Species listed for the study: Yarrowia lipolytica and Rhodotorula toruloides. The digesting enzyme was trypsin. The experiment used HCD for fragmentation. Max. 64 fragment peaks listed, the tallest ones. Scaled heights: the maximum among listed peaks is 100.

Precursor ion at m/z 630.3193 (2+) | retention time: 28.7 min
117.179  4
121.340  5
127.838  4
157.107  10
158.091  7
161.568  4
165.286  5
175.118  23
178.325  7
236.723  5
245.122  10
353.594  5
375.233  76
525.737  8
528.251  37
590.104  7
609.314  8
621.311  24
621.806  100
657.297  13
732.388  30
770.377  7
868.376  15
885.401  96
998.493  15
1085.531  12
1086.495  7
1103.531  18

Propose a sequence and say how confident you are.
1) RQQDELDLSR, probability 99%

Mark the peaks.
157.107 = y1-H2O, 158.091 = y1-NH3, 175.118 = y1, 245.122 = y2-NH3, 375.233 = y3, 528.251 = b4, 621.311 = parent-H2O++, 621.806 = parent-NH3++, 657.297 = b5, 732.388 = y6, 770.377 = b6, 868.376 = b7-NH3, 885.401 = b7, 998.493 = b8, 1085.531 = b9, 1086.495 = y9-NH3, 1103.531 = y9

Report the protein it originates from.
BY PROTMAP: gi|647400917|emb|CDR46772.1| RHTO0S13e01486g1_1 [Rhodosporidium toruloides] (FGENESH: predicted gene_16.118, A0A0K3CV98, Rhodotorula toruloides), residues 200 to 209.